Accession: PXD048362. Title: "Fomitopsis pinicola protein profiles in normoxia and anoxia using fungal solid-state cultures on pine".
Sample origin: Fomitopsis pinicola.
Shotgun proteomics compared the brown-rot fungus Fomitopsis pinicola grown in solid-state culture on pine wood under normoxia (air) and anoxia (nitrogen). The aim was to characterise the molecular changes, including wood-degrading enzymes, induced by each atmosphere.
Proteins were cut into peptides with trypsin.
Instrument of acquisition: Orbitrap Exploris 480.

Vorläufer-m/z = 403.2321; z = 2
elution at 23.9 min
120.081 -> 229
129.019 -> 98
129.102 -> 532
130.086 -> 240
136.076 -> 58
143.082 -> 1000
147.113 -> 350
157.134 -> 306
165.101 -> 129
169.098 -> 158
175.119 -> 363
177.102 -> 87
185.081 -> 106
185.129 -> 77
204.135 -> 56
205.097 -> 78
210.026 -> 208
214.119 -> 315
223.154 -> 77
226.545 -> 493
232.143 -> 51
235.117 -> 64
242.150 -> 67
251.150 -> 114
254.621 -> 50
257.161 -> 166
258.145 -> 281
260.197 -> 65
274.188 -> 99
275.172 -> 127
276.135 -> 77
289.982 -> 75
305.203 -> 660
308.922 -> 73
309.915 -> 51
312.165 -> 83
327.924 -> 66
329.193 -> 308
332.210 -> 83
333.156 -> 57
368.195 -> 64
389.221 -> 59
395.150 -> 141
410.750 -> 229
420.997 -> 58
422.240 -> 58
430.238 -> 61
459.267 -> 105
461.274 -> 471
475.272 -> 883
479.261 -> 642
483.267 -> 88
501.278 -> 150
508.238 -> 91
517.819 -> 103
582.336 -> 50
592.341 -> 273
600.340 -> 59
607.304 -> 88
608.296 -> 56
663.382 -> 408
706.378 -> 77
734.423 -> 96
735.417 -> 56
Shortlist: {"AAAIGFQK": "99%"}
Modifications: none
Chemical formula: C37H60N10O10
Calculated mass: 804.4494 Da
Error: +0.3 ppm
Bonds covered: 7 of 7
Neutral mass: 804.450 Da
Residues the ladder does not order: none
What each peak is: 120.081 -> imm(F); 129.102 -> y1-H2O; 130.086 -> y1-NH3; 143.082 -> b2; 147.113 -> y1; 214.119 -> b3; 242.150 -> internal AIG; 257.161 -> y2-H2O; 258.145 -> y2-NH3; 275.172 -> y2; 333.156 -> internal GFQ; 389.221 -> internal AIGF; 422.240 -> y3; 479.261 -> y4; 592.341 -> y5; 663.382 -> y6; 734.423 -> y7
Probable second peptide in the scan: C(+57.02)PHIVVATPGR, 3+, precursor 402.89. Ions: 175.119 -> y1; 232.143 -> y2; 329.193 -> y3; 395.150 -> b3; 501.278 -> y5; 508.238 -> b4; 607.304 -> b5